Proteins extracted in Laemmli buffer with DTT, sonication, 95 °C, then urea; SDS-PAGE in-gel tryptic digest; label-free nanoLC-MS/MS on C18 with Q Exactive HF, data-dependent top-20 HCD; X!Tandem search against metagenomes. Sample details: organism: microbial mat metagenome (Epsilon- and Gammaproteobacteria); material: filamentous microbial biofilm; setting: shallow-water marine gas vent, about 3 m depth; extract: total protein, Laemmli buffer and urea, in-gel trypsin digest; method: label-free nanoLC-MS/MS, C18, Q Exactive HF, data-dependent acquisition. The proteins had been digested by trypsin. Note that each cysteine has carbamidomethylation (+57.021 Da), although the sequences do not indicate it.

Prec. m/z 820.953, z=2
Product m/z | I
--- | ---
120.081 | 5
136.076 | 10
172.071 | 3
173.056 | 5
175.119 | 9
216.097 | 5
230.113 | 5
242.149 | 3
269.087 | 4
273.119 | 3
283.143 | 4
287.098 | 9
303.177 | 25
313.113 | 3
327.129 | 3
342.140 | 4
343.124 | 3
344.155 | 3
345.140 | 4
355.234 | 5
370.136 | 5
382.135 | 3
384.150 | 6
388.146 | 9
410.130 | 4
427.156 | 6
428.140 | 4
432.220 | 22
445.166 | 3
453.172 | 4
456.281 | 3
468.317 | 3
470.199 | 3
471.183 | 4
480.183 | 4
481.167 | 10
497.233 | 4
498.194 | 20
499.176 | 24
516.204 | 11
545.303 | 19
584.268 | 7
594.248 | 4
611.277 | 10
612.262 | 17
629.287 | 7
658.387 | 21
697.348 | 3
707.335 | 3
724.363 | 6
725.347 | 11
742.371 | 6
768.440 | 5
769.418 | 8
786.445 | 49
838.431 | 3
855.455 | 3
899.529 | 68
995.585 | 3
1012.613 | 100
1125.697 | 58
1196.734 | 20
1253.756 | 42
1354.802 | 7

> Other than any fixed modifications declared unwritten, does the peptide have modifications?
No modifications to list.

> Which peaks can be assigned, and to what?
172.071 (internal GN), 173.056 (b2), 175.119 (y1), 216.097 (internal NT), 230.113 (internal TGA), 242.149 (internal IQ), 269.087 (b3-18), 273.119 (internal GNT), 287.098 (b3), 303.177 (y2), 344.155 (internal NTGA), 355.234 (internal LIQ), 370.136 (b4-18), 388.146 (b4), 427.156 (b5-18), 428.140 (b5-17), 432.220 (y3), 445.166 (b5), 468.317 (internal ILIQ), 498.194 (b6-18), 499.176 (b6-17), 516.204 (b6), 545.303 (y4), 611.277 (b7-18), 612.262 (b7-17), 629.287 (b7), 658.387 (y5), 724.363 (b8-18), 725.347 (b8-17), 742.371 (b8), 768.440 (y6-18), 769.418 (y6-17), 786.445 (y6), 838.431 (b9-17), 855.455 (b9), 899.529 (y7), 995.585 (y8-17), 1012.613 (y8), 1125.697 (y9), 1196.734 (y10), 1253.756 (y11), 1354.802 (y12)

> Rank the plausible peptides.
DGNTGAILIQLLEQR
Estimated probability: 0.99

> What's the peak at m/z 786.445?
The peak at m/z 786.445 is y6: the last 6 residues (QLLEQR), charge 1+.

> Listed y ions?
y1, y2, y3, y4, y5, y6, y7, y8, y9, y10, y11 and y12.